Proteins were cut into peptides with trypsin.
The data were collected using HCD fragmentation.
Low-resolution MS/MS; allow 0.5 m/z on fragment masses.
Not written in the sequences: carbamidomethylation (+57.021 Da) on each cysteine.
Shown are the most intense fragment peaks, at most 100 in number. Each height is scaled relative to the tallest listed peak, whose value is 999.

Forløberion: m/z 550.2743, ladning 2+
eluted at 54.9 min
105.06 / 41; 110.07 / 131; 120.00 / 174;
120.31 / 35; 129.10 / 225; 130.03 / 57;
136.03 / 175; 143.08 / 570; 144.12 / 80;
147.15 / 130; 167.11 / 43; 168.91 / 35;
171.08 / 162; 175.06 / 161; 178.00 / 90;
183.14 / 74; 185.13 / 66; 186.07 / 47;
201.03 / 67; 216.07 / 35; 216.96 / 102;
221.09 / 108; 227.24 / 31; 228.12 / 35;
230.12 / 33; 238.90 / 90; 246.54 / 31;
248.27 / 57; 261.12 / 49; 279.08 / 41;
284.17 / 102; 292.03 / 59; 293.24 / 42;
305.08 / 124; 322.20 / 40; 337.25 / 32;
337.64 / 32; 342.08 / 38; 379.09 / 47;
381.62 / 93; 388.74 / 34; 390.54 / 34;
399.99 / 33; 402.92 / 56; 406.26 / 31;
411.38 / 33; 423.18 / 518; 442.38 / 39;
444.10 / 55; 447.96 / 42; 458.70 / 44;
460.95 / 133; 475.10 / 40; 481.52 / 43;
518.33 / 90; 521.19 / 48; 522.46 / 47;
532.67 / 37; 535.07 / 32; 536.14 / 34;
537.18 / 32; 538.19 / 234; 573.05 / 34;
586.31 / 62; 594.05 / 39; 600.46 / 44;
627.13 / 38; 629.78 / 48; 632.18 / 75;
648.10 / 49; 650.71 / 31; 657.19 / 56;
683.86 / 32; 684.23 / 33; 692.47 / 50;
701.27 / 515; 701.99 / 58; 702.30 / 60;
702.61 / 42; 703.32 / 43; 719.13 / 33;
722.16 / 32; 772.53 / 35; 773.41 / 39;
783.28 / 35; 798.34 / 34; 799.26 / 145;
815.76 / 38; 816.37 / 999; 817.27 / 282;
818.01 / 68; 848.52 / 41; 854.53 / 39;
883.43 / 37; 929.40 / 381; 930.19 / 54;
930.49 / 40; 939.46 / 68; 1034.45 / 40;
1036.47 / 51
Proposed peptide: GLIDYDTFR 0.99
Chemical formula: C50H74N12O16 | Share of listed intensity explained: 52% | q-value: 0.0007 | Measured neutral mass: 1098.534 Da
Interpreted peaks: immonium F at 120.00, immonium Y at 136.03, a2 at 143.08, b2 at 171.08, y1 at 175.06, b3 at 284.17, y2-NH3 at 305.08, y2 at 322.20, y3 at 423.18, y4-NH3 at 521.19, y4 at 538.19, y5-NH3 at 684.23, y5 at 701.27, y6-H2O at 798.34, y6-NH3 at 799.26, y6 at 816.37, y6+i at 817.27, y7 at 929.40